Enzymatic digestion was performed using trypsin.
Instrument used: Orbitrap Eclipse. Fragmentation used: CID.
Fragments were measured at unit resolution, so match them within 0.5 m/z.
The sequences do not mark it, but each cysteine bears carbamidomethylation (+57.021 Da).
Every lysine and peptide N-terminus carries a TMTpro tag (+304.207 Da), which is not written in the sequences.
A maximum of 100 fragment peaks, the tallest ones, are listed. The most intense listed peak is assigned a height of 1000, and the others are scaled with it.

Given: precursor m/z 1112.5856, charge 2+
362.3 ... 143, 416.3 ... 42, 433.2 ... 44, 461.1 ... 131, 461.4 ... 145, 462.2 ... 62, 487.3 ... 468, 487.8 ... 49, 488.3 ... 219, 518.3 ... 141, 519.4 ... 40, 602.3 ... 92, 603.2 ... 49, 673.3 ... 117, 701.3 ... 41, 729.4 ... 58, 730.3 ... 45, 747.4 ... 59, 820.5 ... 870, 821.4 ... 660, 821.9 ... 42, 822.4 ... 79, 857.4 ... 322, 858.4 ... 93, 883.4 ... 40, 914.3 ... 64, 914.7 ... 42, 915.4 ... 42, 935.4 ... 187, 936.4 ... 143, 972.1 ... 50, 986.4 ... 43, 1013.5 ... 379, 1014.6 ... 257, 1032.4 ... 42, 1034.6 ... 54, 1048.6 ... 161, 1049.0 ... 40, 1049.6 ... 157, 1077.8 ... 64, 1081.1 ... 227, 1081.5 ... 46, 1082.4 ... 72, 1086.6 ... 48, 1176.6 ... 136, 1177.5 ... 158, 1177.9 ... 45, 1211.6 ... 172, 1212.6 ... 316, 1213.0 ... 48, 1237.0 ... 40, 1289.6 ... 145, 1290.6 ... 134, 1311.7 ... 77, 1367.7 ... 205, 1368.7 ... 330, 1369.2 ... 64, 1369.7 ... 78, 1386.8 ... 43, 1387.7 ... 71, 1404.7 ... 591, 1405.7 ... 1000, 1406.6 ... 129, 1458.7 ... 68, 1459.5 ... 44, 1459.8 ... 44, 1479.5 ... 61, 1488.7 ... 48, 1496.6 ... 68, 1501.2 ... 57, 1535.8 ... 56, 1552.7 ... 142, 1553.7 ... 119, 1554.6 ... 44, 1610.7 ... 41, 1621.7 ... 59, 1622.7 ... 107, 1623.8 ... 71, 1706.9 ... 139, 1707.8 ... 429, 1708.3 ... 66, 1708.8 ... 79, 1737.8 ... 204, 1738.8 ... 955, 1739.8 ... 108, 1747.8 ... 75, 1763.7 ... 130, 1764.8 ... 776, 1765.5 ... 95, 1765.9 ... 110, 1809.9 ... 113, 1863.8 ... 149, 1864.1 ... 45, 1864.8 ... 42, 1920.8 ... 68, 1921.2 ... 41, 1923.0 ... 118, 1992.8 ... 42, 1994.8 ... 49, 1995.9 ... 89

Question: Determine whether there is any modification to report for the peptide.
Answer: No reportable modification.

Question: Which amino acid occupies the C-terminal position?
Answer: Arginine, written R.

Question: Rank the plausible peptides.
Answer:
* GVGPGGQGVYLDFADAIQR (99%)

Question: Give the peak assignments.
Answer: 362.3 b1, 416.3 y3, 461.4 b2, 462.2 b2 M+1, 487.3 y4, 518.3 b3, 519.4 b3 M+1, 602.3 y5, 673.3 y6, 701.3 a6, 729.4 b6, 820.5 y7, 857.4 b7, 858.4 b7 M+1, 914.3 b8, 935.4 y8, 936.4 y8 M+1, 1013.5 b9, 1014.6 b9 M+1, 1048.6 y9, 1176.6 b10, 1211.6 y10, 1289.6 b11, 1290.6 b11 M+1, 1367.7 y12, 1386.8 b12-H2O, 1387.7 b12-NH3, 1404.7 b12, 1535.8 y14-NH3, 1552.7 y14, 1553.7 y14 M+1, 1622.7 b14, 1623.8 b14 M+1, 1706.9 y16, 1737.8 b15, 1763.7 y17

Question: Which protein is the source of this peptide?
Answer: succinate dehydrogenase (KY5_7431, A0A291QL66), residues 360 to 378.